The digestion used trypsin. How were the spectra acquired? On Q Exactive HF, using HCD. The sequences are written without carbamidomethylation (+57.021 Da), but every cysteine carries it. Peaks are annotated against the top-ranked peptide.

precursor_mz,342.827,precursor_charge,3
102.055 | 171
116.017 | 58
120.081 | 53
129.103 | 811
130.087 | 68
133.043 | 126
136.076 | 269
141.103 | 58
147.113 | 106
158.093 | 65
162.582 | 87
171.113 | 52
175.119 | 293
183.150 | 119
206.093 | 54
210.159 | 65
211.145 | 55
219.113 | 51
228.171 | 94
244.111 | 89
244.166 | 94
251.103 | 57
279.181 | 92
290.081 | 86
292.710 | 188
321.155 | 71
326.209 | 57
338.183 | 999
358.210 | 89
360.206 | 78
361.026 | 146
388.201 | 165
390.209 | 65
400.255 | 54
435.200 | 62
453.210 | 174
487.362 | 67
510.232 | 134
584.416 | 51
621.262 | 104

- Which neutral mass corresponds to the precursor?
  The expression (m/z − 1.00728) × 3 evaluates to 1025.459 Da.

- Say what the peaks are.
  175.119 [y1 +R], 338.183 [y2 +Y], 453.210 [y3 +D], 510.232 [y4 +G], 228.171 [b2 +KV], 388.201 [b3 +C], 158.093 [y1-NH3], 321.155 [y2-NH3], 435.200 [y3-H2O], 621.262 [y5-H2O], 210.159 [b2-H2O], 211.145 [b2-NH3], 360.206 [a3], 290.081 [int. CE], 102.055 [imm E], 133.043 [imm C(cam)], 136.076 [imm Y]

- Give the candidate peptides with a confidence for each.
  KVCEGDYR (0.99)

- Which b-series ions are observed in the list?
  b2 and b3.

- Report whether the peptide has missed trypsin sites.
  1, located after K1.

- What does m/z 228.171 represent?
  The ion observed at m/z 228.171 is b2. It represents the first 2 residues (KV), charge 1+.

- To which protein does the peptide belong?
  D-2-hydroxyacid dehydrogenase (NAD(+)) (ldhA, Q5U922), residues 128 to 135; it is shared, with other genes numbering 1.